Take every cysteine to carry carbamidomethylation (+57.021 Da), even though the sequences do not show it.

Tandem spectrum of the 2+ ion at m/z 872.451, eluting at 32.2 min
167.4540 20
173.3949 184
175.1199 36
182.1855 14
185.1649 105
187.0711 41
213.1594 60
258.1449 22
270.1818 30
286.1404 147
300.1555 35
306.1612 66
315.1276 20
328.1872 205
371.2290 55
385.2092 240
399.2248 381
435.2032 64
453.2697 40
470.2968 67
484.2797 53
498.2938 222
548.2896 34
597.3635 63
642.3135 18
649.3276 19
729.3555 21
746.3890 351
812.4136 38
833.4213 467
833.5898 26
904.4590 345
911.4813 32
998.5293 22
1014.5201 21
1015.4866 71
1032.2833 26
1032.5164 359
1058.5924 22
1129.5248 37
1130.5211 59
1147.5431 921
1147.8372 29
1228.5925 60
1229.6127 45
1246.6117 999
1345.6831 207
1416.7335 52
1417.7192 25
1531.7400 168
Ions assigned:
175.1199,y1 +R
306.1612,y2 +M
435.2032,y3 +E
548.2896,y4 +L
746.3890,y6 +PT
833.4213,y7 +S
904.4590,y8 +A
1032.5164,y9 +Q
1147.5431,y10 +D
1246.6117,y11 +V
1345.6831,y12 +V
1416.7335,y13 +A
1531.7400,y14 +D
213.1594,b2 +VI
328.1872,b3 +D
399.2248,b4 +A
498.2938,b5 +V
597.3635,b6 +V
911.4813,b9 +DQA
729.3555,y6-NH3
1015.4866,y9-NH3
1129.5248,y10-H2O
1130.5211,y10-NH3
1228.5925,y11-H2O
185.1649,a2
371.2290,a4
470.2968,a5
187.0711,DA internal
270.1818,AVV internal
286.1404,DAV internal
300.1555,IDA internal
385.2092,DAVV internal
Proposed peptide: VIDAVVDQASPTLEMR 99%
Formula: C74H126N20O26S | Calculated monoisotopic mass: 1742.8873 Da | Protein: Putative methyltransferase YcgJ (ycgJ, A0A0D8FXX4) | Organism: Ferrimicrobium acidiphilum | Precursor neutral mass: 1742.887 Da

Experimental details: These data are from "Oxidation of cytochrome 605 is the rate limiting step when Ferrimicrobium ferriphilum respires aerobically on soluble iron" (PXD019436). Sample: Ferrimicrobium acidiphilum DSM 19497. Sample conditions: run type: fraction series; strain: DSM 19497; material: cells; fraction: basic reverse phase fraction 10. Protease used: trypsin. Spectra from Orbitrap Fusion, fragmentation method HCD.